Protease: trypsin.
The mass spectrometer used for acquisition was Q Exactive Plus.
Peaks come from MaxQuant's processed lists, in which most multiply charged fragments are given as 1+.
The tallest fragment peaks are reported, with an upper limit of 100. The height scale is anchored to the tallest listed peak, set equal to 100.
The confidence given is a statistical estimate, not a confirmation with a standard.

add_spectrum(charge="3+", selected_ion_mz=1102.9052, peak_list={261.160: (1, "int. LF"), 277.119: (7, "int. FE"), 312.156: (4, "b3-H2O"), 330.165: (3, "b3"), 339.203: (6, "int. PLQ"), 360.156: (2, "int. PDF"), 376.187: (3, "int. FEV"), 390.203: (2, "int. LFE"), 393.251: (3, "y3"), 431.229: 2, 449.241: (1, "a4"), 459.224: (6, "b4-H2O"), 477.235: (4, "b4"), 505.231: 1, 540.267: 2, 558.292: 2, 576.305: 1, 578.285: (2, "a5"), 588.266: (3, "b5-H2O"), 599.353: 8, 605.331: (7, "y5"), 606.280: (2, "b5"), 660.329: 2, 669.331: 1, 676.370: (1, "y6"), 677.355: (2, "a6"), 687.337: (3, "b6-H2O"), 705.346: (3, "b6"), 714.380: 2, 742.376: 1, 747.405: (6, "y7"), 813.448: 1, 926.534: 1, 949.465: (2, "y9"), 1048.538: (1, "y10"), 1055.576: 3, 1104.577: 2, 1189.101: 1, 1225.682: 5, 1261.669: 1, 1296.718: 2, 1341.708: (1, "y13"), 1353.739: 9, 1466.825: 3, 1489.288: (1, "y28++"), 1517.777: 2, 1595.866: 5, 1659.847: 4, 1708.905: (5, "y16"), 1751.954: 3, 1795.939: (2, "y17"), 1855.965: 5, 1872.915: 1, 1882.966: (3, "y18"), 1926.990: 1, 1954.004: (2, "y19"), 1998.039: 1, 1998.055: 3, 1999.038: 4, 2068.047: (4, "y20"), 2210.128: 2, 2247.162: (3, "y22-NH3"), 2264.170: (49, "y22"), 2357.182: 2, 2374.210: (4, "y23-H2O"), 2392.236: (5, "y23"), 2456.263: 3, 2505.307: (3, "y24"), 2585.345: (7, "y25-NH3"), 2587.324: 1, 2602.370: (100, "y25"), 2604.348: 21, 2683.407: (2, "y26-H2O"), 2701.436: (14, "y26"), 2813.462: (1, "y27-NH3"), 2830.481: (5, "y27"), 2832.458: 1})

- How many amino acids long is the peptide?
  Residue count: 31.

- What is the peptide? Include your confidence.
  ESLFEVPLQPVNASSPNRPPVVSDAAPDFVK
Assignment confidence: 0.99

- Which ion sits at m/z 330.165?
  The identity of the m/z 330.165 peak is b3: the first 3 residues (ESL), charge 1+.

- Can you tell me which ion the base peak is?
  m/z 2602.370 corresponds to y25, i.e. the last 25 residues (PLQPVNASSPNRPPVVSDAAPDFVK), charge 1+.

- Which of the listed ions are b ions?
  b3, b4, b5 and b6.